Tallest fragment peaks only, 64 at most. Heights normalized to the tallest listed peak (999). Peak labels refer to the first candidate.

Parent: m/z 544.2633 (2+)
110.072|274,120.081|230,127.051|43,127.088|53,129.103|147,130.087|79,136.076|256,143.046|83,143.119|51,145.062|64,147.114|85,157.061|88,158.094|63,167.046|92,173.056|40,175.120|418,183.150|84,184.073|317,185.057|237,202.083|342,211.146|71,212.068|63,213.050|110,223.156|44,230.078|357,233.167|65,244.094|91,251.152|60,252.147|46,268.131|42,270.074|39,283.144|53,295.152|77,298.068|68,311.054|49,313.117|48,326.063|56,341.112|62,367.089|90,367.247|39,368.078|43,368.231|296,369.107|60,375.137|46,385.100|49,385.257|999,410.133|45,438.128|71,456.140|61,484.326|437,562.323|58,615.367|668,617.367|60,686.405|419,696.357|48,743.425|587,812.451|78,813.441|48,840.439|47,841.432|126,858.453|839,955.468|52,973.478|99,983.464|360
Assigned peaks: 175.120 y1 | 385.257 y3 | 484.326 y4 | 615.367 y5 | 686.405 y6 | 743.425 y7 | 858.453 y8 | 973.478 y9 | 230.078 b2 | 158.094 y1-NH3 | 367.247 y3-H2O | 368.231 y3-NH3 | 841.432 y8-NH3 | 955.468 y9-H2O | 212.068 b2-H2O | 213.050 b2-NH3 | 385.100 b4-NH3 | 456.140 b5-NH3 | 202.083 a2 | 145.062 int N[+0.9840]G-CO | 173.056 int N[+0.9840]G | 183.150 int PI-CO | 211.146 int PI | 244.094 int N[+0.9840]GA | 375.137 int N[+0.9840]GAM
Assignment: NDN[+0.9840]GAMVPIR [0.50]; NDN[+0.9840]GAMVPLR [0.50]
Leucine and isoleucine cannot be told apart here.

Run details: Cleaved with trypsin. Fragmentation method: HCD.